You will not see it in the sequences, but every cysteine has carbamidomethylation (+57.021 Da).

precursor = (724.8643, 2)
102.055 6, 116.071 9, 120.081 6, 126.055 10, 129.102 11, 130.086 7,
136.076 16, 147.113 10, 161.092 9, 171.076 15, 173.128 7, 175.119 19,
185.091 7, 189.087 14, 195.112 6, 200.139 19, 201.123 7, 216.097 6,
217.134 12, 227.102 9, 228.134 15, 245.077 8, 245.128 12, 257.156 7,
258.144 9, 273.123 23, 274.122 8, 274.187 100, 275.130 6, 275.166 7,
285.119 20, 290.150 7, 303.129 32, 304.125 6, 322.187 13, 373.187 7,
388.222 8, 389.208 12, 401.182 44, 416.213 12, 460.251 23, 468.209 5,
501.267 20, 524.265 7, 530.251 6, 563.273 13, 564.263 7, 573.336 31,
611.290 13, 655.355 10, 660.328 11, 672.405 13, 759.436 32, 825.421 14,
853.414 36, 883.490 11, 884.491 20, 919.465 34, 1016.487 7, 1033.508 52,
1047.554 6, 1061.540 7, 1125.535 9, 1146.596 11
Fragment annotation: 161.092 (a2), 171.076 (b2-H2O), 175.119 (y1), 189.087 (b2), 200.139 (int. NL-CO), 216.097 (int. TN), 228.134 (int. NL), 274.187 (y2), 285.119 (b3-H2O), 303.129 (b3), 416.213 (b4), 460.251 (y4), 530.251 (b5), 573.336 (y5), 672.405 (y6), 759.436 (y7), 919.465 (y8), 1016.487 (y9-NH3), 1033.508 (y9), 1146.596 (y10)
Potential peptides:
* STNLNCSVIADVR - firm, 99%
Mods: only the fixed ones | Molecular formula: C58H101N19O22S | Calculated monoisotopic mass: 1447.7089 Da | Backbone bonds with an ion: 10 of 12 | Protein match: Large ribosomal subunit protein mL53 (MRPL53, Q96EL3) | Residues: 44-56 | Protein's organism: Homo sapiens | Measured neutral mass: 1447.714 Da | Stretches of unproven order: S1-T2, A10-D11

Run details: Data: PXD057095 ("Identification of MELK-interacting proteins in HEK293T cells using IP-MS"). The specimen is from Homo sapiens. HEK293T cells transfected 48 h with FLAG-MELK or empty vector; lysates immunoprecipitated with anti-FLAG M2 agarose, eluted with 3×FLAG peptide, trypsin digested; LC-MS/MS on Q Exactive HF. Recorded for this sample: strain: HEK293T; material: cell lysate; extract: anti-FLAG immunoprecipitate, 3×FLAG peptide eluate; time: 48 h after transfection. Proteins were subjected to digestion with trypsin. The mass spectrometer used was Q Exactive HF, with HCD as the fragmentation method.